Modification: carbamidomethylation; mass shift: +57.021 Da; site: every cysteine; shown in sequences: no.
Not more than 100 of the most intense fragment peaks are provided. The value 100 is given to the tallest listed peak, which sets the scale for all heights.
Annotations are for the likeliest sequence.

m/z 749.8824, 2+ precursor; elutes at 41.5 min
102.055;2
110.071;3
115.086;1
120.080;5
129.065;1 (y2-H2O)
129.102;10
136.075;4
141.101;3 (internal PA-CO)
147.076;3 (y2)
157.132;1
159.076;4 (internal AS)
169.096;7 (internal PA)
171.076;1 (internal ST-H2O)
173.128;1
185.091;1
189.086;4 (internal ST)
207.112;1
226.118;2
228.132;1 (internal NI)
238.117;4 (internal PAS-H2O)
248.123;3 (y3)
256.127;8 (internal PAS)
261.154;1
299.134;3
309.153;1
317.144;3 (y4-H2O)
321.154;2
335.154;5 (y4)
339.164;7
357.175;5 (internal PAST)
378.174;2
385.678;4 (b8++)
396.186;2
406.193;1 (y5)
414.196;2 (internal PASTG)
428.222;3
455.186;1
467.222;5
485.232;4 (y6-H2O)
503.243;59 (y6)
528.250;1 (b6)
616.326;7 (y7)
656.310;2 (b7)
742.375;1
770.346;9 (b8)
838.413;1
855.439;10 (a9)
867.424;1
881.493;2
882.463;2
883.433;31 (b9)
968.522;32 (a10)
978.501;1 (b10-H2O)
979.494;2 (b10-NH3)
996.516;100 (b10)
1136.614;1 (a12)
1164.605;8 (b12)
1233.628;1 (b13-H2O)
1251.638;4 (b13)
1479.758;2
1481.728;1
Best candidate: DGRGAAQNIIPASTGA [confident]
Mods: none; Elemental formula: C61H103N21O23; Bond coverage: 9 of 15; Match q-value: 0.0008; Neutral mass: 1497.750 Da; Order taken from the database: D1-A6, G15-A16

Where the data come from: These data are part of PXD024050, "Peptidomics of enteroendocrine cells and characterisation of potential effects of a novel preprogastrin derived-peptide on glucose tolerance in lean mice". Species of origin: Mus musculus. The samples were not digested with a protease. Spectrometer: Q Exactive.